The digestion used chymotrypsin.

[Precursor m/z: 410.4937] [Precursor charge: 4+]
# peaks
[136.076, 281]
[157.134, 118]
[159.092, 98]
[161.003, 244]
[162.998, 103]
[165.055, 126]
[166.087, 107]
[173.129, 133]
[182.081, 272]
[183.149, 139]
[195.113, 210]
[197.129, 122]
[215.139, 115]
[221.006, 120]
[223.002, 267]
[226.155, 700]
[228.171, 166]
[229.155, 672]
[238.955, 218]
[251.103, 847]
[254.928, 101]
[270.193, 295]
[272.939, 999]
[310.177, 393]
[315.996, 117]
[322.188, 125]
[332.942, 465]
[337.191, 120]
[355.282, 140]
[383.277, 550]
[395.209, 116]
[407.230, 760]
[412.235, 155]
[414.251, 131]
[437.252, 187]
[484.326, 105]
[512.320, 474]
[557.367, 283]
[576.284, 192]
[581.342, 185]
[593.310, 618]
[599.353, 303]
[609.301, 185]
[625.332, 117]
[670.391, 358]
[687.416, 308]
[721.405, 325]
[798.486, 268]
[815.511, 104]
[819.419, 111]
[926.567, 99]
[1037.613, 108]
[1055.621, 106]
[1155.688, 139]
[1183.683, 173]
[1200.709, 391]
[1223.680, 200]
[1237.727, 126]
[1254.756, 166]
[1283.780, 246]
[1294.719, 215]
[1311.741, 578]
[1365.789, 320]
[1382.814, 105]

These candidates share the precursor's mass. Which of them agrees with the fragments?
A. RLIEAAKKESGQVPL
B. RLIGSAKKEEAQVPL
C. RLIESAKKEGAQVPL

It is C, RLIESAKKEGAQVPL. b and y ions matched in the spectrum: 6 for A, 5 for B and 10 for C.

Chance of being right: 0.99
Explained peaks: 229.155 y2; 270.193 b2; 355.282 a3; 383.277 b3; 412.235 y8-H2O(2+); 484.326 a4; 512.320 b4; 581.342 b5-H2O; 599.353 b5; 670.391 b6; 798.486 b7; 1037.613 b9-H2O; 1055.621 b9; 1155.688 a11; 1183.683 b11; 1294.719 b12-NH3; 1311.741 b12